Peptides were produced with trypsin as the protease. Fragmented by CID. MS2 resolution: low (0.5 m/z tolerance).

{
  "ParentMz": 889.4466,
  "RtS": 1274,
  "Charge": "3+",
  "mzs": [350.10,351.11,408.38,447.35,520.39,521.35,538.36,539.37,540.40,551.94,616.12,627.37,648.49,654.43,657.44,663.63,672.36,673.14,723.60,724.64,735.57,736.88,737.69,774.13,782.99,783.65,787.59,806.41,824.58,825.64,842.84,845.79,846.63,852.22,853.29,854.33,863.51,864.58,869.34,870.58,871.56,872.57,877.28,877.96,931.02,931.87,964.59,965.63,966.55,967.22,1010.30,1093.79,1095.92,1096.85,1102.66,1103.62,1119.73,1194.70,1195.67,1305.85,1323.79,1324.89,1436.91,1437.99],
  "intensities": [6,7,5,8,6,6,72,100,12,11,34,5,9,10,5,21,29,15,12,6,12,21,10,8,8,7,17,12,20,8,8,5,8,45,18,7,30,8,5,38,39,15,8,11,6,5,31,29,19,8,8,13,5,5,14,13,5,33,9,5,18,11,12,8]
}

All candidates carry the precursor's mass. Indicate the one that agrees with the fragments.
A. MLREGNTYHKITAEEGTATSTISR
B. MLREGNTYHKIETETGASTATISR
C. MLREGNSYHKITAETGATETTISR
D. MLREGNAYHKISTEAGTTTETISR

Answer: B
How many b and y ions does each candidate match? 13 for A, 22 for B, 3 for C and 4 for D.

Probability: 0.99
Peaks accounted for: 648.49: y(6), 735.57: y(7), 863.51: y(9), 964.59: y(10), 1093.79: y(11), 1194.70: y(12), 1323.79: y(13), 1436.91: y(14), 782.99: y(15)++, 1102.66: b(9), 551.94: b(9)++, 616.12: b(10)++, 672.36: b(11)++, 736.88: b(12)++, 787.59: b(13)++, 852.22: b(14)++, 931.02: b(16)++, 1010.30: b(18)++, 846.63: y(9)-NH3, 1305.85: y(13)-H2O, 774.13: y(15)-H2O++, 864.58: y(9) isotope, 1195.67: y(12) isotope, 1324.89: y(13) isotope, 1437.99: y(14) isotope